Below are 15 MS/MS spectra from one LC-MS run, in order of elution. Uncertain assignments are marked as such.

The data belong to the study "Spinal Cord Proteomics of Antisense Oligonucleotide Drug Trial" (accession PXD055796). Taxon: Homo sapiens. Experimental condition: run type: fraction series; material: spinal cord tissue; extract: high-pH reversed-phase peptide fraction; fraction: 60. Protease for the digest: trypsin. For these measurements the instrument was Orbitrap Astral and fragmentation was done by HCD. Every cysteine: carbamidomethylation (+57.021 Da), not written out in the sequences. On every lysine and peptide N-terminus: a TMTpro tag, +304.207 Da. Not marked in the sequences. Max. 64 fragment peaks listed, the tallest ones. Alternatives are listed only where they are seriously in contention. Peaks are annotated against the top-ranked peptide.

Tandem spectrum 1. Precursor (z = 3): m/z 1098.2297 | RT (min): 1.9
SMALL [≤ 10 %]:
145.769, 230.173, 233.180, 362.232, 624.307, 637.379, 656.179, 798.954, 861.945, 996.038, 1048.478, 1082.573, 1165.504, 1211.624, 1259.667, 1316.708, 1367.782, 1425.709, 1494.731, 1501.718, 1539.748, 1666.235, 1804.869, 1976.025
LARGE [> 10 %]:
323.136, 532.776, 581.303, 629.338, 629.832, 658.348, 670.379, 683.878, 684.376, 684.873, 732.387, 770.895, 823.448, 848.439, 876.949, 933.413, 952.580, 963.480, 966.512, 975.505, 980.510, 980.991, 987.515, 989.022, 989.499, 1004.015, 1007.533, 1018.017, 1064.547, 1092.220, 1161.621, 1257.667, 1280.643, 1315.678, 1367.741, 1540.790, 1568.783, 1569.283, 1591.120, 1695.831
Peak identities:
- 362.232: b1
- 532.776: y8(2+)
- 581.303: y9(2+)
- 629.832: y10(2+)
- 637.379: y3
- 658.348: y11(2+)
- 684.376: b8(2+)
- 684.873: b8(2+)+i
- 732.387: b9-NH3(2+)
- 770.895: y13(2+)
- 823.448: y5
- 848.439: b12(2+)
- 876.949: b13(2+)
- 963.480: y18(2+)
- 980.510: b15-H2O(2+)
- 980.991: b15-NH3(2+)
- 989.499: b15(2+)
- 1007.533: y7
- 1018.017: b16(2+)
- 1064.547: y8
- 1092.220: precursor-H2O(3+)
- 1161.621: y9
- 1315.678: y11
- 1367.741: b8
- 1425.709: y12-H2O
- 1540.790: y13
Possible sequences:
1) GESGNKGEP[Oxidation]GSAGPQGPPGPSGEEGK: 35%

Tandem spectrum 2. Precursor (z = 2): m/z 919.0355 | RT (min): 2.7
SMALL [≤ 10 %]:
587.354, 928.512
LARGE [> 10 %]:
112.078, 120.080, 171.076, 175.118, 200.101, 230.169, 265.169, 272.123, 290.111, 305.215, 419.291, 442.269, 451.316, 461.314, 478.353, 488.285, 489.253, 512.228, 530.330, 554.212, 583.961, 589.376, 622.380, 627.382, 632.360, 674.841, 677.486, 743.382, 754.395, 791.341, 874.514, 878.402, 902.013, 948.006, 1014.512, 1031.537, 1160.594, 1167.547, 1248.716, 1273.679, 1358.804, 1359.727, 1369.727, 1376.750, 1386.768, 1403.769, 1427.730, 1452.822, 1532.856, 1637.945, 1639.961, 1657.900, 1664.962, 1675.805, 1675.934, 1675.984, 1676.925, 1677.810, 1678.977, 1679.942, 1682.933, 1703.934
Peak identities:
- 305.215: whole tag
- 451.316: y1
- 461.314: b1
- 589.376: b2
- 677.486: y3
- 1014.512: b6-NH3
- 1031.537: b6
- 1160.594: b7
- 1248.716: y8
- 1273.679: b8
- 1359.727: y9-NH3
- 1369.727: b9-NH3
- 1376.750: y9
- 1386.768: b9
Possible sequences:
1) RQPSEEEIIK: 98%

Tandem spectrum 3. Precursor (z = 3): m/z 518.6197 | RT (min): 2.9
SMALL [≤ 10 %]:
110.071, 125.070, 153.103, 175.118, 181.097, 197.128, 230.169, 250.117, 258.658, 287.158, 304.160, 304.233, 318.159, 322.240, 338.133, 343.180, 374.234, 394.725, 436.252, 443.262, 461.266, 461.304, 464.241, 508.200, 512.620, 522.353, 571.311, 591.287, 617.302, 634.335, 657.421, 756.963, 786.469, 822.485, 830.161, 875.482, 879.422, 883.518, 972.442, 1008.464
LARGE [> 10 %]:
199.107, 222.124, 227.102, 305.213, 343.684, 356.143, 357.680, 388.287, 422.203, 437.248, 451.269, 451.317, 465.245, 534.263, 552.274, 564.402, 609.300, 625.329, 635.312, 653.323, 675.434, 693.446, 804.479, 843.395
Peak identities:
- 181.097: internal TP-H2O
- 199.107: internal TP
- 227.102: internal PE
- 305.213: whole tag
- 338.133: internal PEE[Dehydrated]
- 437.248: a1
- 451.269: y5(2+)
- 451.317: y1
- 465.245: b1
- 512.620: precursor-H2O(3+)
- 534.263: b2-H2O
- 552.274: b2
- 564.402: y2
- 625.329: a3
- 635.312: b3-H2O
- 653.323: b3
- 657.421: y3-H2O
- 675.434: y3
- 786.469: y4-H2O
- 804.479: y4
- 879.422: b5
- 883.518: y5-H2O
- 972.442: b6-H2O
Possible sequences:
1) CSTPEE[Dehydrated]IK: 80%
2) CSTPE[Dehydrated]EIK: 5%
The peaks do not settle the modification site.

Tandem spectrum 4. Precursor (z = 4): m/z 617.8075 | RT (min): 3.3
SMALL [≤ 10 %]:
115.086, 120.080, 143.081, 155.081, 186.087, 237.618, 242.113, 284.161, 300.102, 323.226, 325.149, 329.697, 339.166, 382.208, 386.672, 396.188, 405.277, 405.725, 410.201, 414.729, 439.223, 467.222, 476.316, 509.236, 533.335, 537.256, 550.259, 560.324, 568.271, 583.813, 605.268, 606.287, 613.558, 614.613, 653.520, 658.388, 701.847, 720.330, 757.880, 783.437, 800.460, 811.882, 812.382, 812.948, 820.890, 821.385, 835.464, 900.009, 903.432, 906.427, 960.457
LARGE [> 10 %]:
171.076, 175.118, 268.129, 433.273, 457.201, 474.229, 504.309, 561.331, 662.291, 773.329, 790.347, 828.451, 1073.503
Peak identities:
- 115.086: internal AA-CO
- 143.081: internal AA
- 155.081: internal GP
- 171.076: internal P[Oxidation]G
- 175.118: y1
- 186.087: internal QG
- 237.618: y4(2+)
- 242.113: internal P[Oxidation]GA
- 268.129: internal GPP[Oxidation]
- 284.161: internal P[Oxidation]GL
- 325.149: internal GPP[Oxidation]G
- 339.166: internal AGPP[Oxidation]
- 386.672: y7-H2O(2+)
- 405.277: a2
- 410.201: internal PP[Oxidation]GAA
- 433.273: b2
- 457.201: y4-NH3
- 467.222: internal PP[Oxidation]GAAG
- 474.229: y4
- 476.316: a3
- 504.309: b3
- 509.236: internal P[Oxidation]GPP[Oxidation]GA
- 533.335: a4
- 537.256: y10(2+)
- 561.331: b4
- 605.268: y5
- 613.558: precursor-NH3(4+)
- 658.388: b5
- 662.291: y6
- 773.329: y7-NH3
- 790.347: y7
- 800.460: a7
- 811.882: y17-H2O(2+)
- 812.382: y17-NH3(2+)
- 820.890: y17(2+)
- 828.451: b7
- 903.432: y8
- 960.457: y9
- 1073.503: y10
Possible sequences:
1) GAAGPP[Oxidation]GPP[Oxidation]GAAGTP[Oxidation]GLQGMP[Oxidation]GER: 70%

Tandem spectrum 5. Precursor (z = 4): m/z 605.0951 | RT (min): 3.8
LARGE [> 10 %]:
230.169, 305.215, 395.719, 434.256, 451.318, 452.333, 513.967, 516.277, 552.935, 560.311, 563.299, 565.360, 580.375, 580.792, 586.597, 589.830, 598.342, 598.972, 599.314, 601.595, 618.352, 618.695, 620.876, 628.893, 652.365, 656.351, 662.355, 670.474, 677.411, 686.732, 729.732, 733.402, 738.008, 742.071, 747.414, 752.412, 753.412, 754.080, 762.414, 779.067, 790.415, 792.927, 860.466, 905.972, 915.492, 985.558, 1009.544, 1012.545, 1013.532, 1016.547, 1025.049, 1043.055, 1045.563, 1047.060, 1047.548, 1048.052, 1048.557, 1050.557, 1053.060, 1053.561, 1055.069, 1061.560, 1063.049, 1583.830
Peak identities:
- 305.215: whole tag
- 395.719: b4(2+)
- 434.256: b1
- 451.318: y1
- 513.967: y8(3+)
- 563.299: b2
- 580.792: b8(2+)
- 618.695: y11(3+)
- 628.893: y5(2+)
- 677.411: y3
- 1045.563: b7
Possible sequences:
1) EEARSPADKFPEK with an M+1 precursor: 99%

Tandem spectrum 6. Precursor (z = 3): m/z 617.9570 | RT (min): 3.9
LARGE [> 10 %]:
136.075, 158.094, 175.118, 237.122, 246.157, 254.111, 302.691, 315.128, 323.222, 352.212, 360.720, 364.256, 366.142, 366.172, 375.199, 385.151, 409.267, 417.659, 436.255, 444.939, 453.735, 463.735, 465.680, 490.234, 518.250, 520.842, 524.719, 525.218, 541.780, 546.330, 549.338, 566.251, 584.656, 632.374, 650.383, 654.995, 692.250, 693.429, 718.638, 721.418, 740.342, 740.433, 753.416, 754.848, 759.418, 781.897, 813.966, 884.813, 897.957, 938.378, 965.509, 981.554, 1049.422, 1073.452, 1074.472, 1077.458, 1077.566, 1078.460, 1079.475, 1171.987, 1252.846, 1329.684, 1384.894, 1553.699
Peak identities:
- 136.075: imm Y
- 158.094: y1-NH3
- 175.118: y1
- 246.157: y2
- 315.128: internal AQD
- 375.199: y3
- 436.255: b1
- 490.234: y4
- 549.338: b2
- 632.374: b3-H2O
- 650.383: b3
- 693.429: a4
- 721.418: b4
- 938.378: y8-CH4SO
Possible sequences:
1) MLTAQDM[Oxidation]SYDEAR with an M+1 precursor: 99%

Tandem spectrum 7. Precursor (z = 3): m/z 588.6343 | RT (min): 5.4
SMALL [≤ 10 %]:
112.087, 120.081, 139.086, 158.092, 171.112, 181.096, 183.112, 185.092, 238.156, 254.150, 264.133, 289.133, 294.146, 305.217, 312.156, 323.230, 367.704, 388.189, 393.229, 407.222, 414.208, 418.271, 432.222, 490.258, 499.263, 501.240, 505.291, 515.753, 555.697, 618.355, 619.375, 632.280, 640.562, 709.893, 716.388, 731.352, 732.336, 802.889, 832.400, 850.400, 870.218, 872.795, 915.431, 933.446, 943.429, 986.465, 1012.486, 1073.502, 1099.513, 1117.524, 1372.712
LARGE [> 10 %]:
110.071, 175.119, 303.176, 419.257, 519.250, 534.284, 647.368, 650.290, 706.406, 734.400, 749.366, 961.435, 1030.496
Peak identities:
- 112.087: imm R-NH3
- 158.092: y1-NH3
- 175.119: y1
- 183.112: internal T[Dehydrated]V
- 185.092: internal SP
- 303.176: y3
- 414.208: y4-H2O
- 419.257: b1
- 432.222: y4
- 501.240: y5-H2O
- 515.753: y10(2+)
- 519.250: y5
- 534.284: b2
- 619.375: a3
- 632.280: y6-H2O
- 647.368: b3
- 650.290: y6
- 706.406: a4
- 716.388: b4-H2O
- 731.352: y7-H2O
- 732.336: y7-NH3
- 734.400: b4
- 749.366: y7
- 832.400: y8
- 915.431: y9-H2O
- 933.446: y9
- 1012.486: y10-H2O
- 1030.496: y10
- 1099.513: y11-H2O
- 1117.524: y11
Possible sequences:
1) NDLSPTT[Dehydrated]VMSEGAR: 50%
2) NDLSPT[Dehydrated]TVMSEGAR: 35%
The peaks do not settle the modification site.

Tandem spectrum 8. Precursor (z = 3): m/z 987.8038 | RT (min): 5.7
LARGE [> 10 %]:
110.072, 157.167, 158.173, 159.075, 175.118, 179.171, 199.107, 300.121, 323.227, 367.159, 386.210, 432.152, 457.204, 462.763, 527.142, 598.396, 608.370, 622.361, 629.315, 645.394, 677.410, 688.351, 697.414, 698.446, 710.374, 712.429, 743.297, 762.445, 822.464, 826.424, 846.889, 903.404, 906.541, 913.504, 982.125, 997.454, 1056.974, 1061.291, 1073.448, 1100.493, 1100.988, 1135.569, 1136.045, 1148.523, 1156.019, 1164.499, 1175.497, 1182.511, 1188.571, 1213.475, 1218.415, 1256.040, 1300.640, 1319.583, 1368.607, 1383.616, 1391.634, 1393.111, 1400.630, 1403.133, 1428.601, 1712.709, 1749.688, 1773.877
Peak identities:
- 110.072: imm H
- 598.396: y2
- 913.504: y4
- 982.125: precursor-NH3(3+)
- 1056.974: y14(2+)
- 1100.493: y15(2+)
- 1100.988: y15(2+)+i
- 1135.569: y6
- 1156.019: y16-H2O(2+)
- 1182.511: b17(2+)
- 1188.571: b8
- 1256.040: b18(2+)
Possible sequences:
1) SQLESHSDQNMHQAEEWFK + a sodium ion in place of a proton (+21.982 Da) (site open): 35%

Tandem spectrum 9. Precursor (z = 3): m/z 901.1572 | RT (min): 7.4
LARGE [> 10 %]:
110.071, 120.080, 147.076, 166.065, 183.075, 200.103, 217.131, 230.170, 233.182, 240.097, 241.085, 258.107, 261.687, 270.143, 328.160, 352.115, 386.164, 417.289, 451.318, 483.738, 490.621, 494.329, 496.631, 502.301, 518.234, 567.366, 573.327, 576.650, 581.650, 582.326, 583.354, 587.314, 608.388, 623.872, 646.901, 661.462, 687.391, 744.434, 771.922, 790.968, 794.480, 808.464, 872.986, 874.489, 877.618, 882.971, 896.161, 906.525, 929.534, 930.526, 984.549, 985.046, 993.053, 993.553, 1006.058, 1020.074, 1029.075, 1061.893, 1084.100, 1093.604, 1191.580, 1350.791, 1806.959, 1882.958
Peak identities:
- 110.071: imm H
- 147.076: y1
- 258.107: y2-H2O
- 328.160: internal QAQ
- 386.164: y3-H2O
- 417.289: b2-NH3(2+)
- 494.329: b3(2+)
- 744.434: b7(2+)
- 808.464: b8(2+)
- 872.986: b9(2+)
- 929.534: b10(2+)
- 984.549: b11-H2O(2+)
- 985.046: b11-NH3(2+)
- 993.553: b11(2+)
- 1020.074: b12-H2O(2+)
- 1029.075: b12(2+)
- 1084.100: b13-H2O(2+)
Possible sequences:
1) KLHEEEIQELQAQIQEQ: 99%

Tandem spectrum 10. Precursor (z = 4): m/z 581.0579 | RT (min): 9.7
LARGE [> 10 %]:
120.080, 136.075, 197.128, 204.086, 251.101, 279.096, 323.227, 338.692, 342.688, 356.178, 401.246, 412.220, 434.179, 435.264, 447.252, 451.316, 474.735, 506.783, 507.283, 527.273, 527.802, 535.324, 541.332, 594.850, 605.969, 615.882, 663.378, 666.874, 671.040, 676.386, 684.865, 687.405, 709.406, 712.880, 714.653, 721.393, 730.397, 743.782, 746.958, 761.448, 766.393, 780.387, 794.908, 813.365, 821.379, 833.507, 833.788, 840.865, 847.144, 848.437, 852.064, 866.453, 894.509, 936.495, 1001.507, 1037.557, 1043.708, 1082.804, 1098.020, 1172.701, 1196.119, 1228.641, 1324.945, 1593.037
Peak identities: none made
Possible sequences: none found

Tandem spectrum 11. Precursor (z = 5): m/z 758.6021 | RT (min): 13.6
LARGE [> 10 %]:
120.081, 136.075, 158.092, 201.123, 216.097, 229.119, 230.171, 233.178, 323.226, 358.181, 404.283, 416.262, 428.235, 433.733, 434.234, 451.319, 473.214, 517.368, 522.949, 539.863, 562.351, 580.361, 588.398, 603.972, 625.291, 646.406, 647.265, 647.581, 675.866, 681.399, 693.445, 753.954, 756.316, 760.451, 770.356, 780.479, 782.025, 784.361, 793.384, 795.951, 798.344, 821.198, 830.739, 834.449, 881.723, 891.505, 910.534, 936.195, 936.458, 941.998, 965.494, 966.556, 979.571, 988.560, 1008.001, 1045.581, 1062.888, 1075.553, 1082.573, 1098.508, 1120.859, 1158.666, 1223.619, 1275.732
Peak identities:
- 404.283: b1
- 451.319: y1
- 517.368: b2
- 562.351: y2-H2O
- 580.361: y2
- 646.406: b3
- 693.445: y3
- 760.451: b4
- 780.479: y4
- 891.505: y5-NH3
- 979.571: y6
- 988.560: b6
- 1045.581: b7
- 1158.666: b8
- 1223.619: y20(2+)
Possible sequences:
1) VLENVEGLPSPGSQAAEDLQQDINAQSLEK with an M+1 precursor: 90%

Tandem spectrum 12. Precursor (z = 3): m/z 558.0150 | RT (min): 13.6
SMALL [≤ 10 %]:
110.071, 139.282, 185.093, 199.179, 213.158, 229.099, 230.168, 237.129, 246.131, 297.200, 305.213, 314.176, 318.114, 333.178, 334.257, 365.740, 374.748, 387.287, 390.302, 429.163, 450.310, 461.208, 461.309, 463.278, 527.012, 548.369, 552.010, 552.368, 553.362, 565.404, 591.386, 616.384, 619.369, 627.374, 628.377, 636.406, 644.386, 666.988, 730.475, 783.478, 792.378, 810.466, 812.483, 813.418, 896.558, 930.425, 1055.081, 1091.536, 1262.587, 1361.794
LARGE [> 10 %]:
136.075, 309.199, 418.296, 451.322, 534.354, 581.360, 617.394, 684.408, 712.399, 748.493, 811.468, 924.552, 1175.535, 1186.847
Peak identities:
- 136.075: imm Y
- 185.093: internal T[Dehydrated]T
- 213.158: internal VL
- 305.213: whole tag
- 309.199: y3-H2O(2+)
- 365.740: y4-H2O(2+)
- 374.748: y4(2+)
- 390.302: a1
- 418.296: b1
- 451.322: y1
- 534.354: y2-H2O
- 552.010: precursor-H2O(3+)
- 552.368: y2
- 553.362: a2
- 581.360: b2
- 617.394: y3-H2O
- 619.369: y8-NH3(2+)
- 684.408: a3
- 712.399: b3
- 730.475: y4-H2O
- 748.493: y4
- 783.478: a4
- 811.468: b4
- 896.558: a5
- 924.552: b5
Possible sequences:
1) LYMVLIT[Dehydrated]TK: 50%
2) LYMVLITT[Dehydrated]K: 40%
The peaks do not settle the modification site.

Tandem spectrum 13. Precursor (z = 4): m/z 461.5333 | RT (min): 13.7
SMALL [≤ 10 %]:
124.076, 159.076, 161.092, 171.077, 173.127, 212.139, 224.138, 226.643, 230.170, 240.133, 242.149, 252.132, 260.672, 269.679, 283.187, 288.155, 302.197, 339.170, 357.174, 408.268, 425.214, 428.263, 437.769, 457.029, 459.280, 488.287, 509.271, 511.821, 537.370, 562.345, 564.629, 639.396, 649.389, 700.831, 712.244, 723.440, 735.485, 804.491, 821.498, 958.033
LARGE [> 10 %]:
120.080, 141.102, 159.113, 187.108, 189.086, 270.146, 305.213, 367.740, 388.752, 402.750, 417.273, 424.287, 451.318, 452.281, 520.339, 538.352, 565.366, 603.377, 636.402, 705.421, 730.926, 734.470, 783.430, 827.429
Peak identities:
- 120.080: imm F
- 159.076: internal AS
- 159.113: internal SV-CO
- 161.092: internal ST-CO
- 171.077: internal T[Dehydrated]S
- 187.108: internal SV
- 189.086: internal ST
- 260.672: y2-H2O(2+)
- 269.679: y2(2+)
- 270.146: internal VST-H2O
- 288.155: internal VST
- 305.213: whole tag
- 367.740: y4(2+)
- 408.268: y5-H2O(2+)
- 417.273: y5(2+)
- 424.287: a1
- 451.318: y1
- 452.281: b1
- 457.029: precursor-H2O(4+)
- 459.280: y6-NH3(2+)
- 520.339: y2-H2O
- 537.370: a2
- 538.352: y2
- 565.366: b2
- 603.377: y3-H2O
- 636.402: b3
- 705.421: b4-H2O
- 723.440: b4
- 734.470: y4
- 804.491: b5-H2O
Possible sequences:
1) FLASVSTVLT[Dehydrated]SK: 60%
2) FLAS[Dehydrated]VSTVLTSK: 5%
The peaks do not settle the modification site.

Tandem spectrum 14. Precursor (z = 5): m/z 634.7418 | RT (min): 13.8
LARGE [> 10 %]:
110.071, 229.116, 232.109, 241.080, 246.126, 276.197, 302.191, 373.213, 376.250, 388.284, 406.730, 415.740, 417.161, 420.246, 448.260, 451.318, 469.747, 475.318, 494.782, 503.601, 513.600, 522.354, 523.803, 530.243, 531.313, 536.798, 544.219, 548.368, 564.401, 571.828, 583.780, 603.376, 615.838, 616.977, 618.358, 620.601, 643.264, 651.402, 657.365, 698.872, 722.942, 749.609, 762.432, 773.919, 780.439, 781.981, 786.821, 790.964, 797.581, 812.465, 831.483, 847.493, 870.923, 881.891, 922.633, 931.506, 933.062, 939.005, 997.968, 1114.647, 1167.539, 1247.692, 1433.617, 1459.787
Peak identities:
- 376.250: b1
- 415.740: b5-NH3(2+)
- 417.161: internal TGEE
- 451.318: y1
- 475.318: b2
- 522.354: y2
- 531.313: b7(2+)
- 603.376: b3
- 615.838: b9-NH3(2+)
- 651.402: y3
- 762.432: y4-H2O
- 780.439: y4
- 847.493: b5
- 1247.692: b9
Possible sequences:
1) AVQSR[Deamidated]LTGEEVNSCVEVLLEEAK: 40%

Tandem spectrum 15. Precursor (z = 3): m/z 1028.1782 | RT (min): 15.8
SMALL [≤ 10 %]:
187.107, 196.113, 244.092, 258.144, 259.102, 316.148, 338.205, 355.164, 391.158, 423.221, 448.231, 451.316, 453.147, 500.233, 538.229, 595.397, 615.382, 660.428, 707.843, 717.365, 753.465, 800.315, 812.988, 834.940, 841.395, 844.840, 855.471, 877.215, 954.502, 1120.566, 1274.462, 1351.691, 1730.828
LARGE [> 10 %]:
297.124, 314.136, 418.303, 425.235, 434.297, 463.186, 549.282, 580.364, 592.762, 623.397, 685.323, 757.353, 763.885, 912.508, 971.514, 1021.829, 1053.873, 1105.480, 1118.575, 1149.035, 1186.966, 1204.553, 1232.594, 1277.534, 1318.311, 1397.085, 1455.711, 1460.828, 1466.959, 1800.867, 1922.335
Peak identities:
- 434.297: y1-NH3
- 451.316: y1
- 549.282: b2
- 580.364: y2
- 912.508: y5
- 971.514: b6
- 1021.829: precursor-H2O(3+)
- 1118.575: b7
- 1351.691: y8
- 1730.828: b13
Possible sequences:
1) DEPPLDFPDTLEGFEYAFNEK with an M+1 precursor: 75%